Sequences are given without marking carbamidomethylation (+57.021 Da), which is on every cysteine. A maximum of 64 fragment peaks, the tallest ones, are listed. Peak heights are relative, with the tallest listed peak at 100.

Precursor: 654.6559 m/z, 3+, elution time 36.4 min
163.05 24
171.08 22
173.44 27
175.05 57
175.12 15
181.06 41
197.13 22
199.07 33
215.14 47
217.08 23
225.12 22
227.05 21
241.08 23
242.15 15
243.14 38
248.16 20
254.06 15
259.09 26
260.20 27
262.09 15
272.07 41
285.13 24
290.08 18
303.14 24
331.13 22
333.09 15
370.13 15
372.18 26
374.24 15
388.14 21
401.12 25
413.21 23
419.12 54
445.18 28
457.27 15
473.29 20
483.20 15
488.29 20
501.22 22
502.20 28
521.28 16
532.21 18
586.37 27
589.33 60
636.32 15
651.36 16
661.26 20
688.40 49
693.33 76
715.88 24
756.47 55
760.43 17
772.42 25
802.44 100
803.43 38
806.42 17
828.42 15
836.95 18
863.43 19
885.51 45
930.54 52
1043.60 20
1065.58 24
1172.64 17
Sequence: (ac)-CSELEEELKNVTNNLK, probability 85%
Monoisotopic mass: 1960.9412 Da; Error: +2.4 ppm; Cleavages seen: 11 of 15; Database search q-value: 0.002; Source protein: Tropomyosin alpha-3 chain (Tpm3, P21107); Protein positions: 191-206; Neutral mass: 1960.946 Da; Order not shown by the fragments: C1-S2, E6-L8, L15-K16
What each peak is:
175.05  a1
260.20  y2
262.09  a2
272.07  b2-H2O
290.08  b2
370.13  int EEE-H2O
372.18  int ELE
374.24  y3
388.14  int EEE
401.12  b3-H2O
419.12  b3
488.29  y4
501.22  int ELEE
532.21  b4
589.33  y5
651.36  y11 2+
661.26  b5
688.40  y6
715.88  y12 2+
772.42  y13 2+
802.44  y7
828.42  y14-NH3 2+
836.95  y14 2+
930.54  y8

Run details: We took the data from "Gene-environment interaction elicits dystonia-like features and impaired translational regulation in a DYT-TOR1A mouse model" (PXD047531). The biological source of the sample is Mus musculus. Sample details: material: cerebral cortex; treatment: naive (no nerve injury); fraction: 5. Peptides were generated by digestion with trypsin. The instrument in this experiment was Orbitrap Fusion; ions were fragmented by HCD.